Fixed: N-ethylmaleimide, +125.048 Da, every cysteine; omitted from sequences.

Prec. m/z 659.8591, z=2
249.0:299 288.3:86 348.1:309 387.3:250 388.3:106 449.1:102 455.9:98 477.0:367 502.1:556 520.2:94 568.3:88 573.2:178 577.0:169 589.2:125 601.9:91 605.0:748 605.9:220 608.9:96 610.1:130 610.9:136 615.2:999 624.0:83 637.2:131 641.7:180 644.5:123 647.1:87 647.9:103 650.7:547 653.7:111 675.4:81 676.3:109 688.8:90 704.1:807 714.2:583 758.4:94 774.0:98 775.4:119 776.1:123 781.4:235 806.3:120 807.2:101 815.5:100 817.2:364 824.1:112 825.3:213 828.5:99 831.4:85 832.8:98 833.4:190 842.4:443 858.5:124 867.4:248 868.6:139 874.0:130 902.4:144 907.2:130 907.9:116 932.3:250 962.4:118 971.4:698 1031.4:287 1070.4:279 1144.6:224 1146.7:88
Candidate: (-17.03)-QHVEQVIDVIR (very high)
Elemental formula: C58H95N17O18 | Intensity explained: 59% | Backbone bonds with an ion: 8 of 10 | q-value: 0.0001 | Observed mass: 1317.704 Da
Ion assignments: 615.2 [y5]; 704.1 [b6]; 605.0 [b5]; 971.4 [y8]; 714.2 [y6]; 502.1 [y4]; 650.7 [p-H2O(2+)]; 842.4 [y7]; 477.0 [b4]; 817.2 [b7]; 348.1 [b3]; 249.0 [b2]; 1031.4 [b9]; 1070.4 [y9]; 387.3 [y3]; 932.3 [b8]; 605.9 [b5 13C]; 449.1 [a4]

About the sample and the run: Protease: trypsin. Which instrument and fragmentation? Orbitrap Fusion Lumos and CID. Low-resolution MS/MS; allow 0.5 m/z on fragment masses.